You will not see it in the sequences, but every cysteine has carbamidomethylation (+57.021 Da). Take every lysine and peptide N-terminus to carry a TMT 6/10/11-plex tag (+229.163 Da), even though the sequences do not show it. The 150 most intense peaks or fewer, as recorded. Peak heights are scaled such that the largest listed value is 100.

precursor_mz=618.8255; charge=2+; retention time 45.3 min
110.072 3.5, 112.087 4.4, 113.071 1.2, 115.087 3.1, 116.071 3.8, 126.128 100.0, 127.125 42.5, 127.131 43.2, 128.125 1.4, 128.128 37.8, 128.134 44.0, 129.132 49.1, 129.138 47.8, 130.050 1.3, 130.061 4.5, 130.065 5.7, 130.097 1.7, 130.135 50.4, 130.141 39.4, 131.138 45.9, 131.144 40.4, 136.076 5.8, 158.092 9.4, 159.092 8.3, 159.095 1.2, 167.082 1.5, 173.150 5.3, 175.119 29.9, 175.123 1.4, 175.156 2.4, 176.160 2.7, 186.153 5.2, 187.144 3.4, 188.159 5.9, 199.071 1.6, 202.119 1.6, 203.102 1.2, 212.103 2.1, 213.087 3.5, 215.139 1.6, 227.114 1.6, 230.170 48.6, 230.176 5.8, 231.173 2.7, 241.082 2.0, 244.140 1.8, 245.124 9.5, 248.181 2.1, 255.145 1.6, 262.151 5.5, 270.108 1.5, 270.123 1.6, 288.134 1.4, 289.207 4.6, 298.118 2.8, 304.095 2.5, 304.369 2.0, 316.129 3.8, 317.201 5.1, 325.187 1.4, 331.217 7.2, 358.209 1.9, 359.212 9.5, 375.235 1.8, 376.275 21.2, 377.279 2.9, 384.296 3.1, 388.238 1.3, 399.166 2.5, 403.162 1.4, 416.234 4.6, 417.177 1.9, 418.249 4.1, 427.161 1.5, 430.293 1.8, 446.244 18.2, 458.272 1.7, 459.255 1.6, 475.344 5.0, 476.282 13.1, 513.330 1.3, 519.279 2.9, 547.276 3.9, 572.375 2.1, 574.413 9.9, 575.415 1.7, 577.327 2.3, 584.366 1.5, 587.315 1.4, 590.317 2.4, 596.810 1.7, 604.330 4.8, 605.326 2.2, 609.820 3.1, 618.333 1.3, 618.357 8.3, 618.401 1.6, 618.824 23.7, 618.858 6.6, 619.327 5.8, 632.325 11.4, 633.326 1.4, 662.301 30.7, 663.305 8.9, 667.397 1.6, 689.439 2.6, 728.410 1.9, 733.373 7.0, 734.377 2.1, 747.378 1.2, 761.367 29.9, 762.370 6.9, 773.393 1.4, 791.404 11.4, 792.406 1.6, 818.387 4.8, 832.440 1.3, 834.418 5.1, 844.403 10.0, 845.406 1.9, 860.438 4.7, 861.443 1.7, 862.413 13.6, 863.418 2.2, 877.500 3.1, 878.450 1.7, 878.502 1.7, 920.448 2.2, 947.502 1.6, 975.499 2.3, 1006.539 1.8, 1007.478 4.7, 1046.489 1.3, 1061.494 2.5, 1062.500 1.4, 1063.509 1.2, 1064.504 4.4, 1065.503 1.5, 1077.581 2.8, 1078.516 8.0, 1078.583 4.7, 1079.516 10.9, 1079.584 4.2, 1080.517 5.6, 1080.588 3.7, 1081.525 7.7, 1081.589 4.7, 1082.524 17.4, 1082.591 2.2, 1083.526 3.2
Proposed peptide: SEWETLSR
P(correct): 99%
Mods: only the fixed ones | Formula: C51[13C]4H86N13[15N]O18 | Monoisotopic mass: 1235.6349 Da | Precursor mass error: +1.2 ppm | Matched intensity: 70% | From protein: Cell division cycle and apoptosis regulator protein 1 (CCAR1, Q8IX12) | Protein positions: 584-591 | Species: Homo sapiens | Neutral mass: 1235.636 Da | Residues the ladder does not order: none
Peak assignments:
m/z 112.087: imm(R-NH3)
m/z 126.128: reporter ion
m/z 127.125: reporter ion
m/z 127.131: reporter ion
m/z 128.125: reporter ion
m/z 128.128: reporter ion
m/z 128.134: reporter ion
m/z 129.132: reporter ion
m/z 129.138: reporter ion
m/z 130.135: reporter ion
m/z 130.141: reporter ion
m/z 131.138: reporter ion
m/z 131.144: reporter ion
m/z 158.092: y1-NH3
m/z 159.092: imm(W)
m/z 159.095: y1-NH3 iso1
m/z 175.119: y1
m/z 230.170: cleaved tag
m/z 231.173: cleaved tag iso1
m/z 244.140: y2-H2O
m/z 245.124: y2-NH3
m/z 262.151: y2
m/z 289.207: a1
m/z 317.201: b1
m/z 358.209: y3-NH3
m/z 375.235: y3
m/z 399.166: internal WET-H2O
m/z 417.177: internal WET
m/z 418.249: a2
m/z 446.244: b2
m/z 458.272: y4-H2O
m/z 459.255: y4-NH3
m/z 476.282: y4
m/z 587.315: y5-H2O
m/z 604.330: a3
m/z 605.326: y5
m/z 609.820: precursor-H2O++
m/z 618.824: precursor++
m/z 619.327: precursor++ iso1
m/z 632.325: b3
m/z 633.326: b3 iso1
m/z 733.373: a4
m/z 734.377: a4 iso1
m/z 761.367: b4
m/z 762.370: b4 iso1
m/z 773.393: y6-H2O
m/z 791.404: y6
m/z 792.406: y6 iso1
m/z 834.418: a5
m/z 844.403: b5-H2O
m/z 845.406: b5-H2O iso1
m/z 862.413: b5
m/z 863.418: b5 iso1
m/z 920.448: y7
m/z 947.502: a6
m/z 975.499: b6
Probably mixed in: EGMDVVK (2+, m/z 618.36): y1 376.275, b2 416.234, y2 475.344, b3 547.276, y3 574.413, b4 662.301, y4 689.439, b6 860.438, y6 877.500

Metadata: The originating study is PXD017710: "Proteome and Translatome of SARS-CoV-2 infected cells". Source species: Homo sapiens. Conditions of this sample: run type: fraction series; material: cells; fraction: 3. Cleaved with trypsin. Recorded with HCD fragmentation (instrument: Q Exactive HF).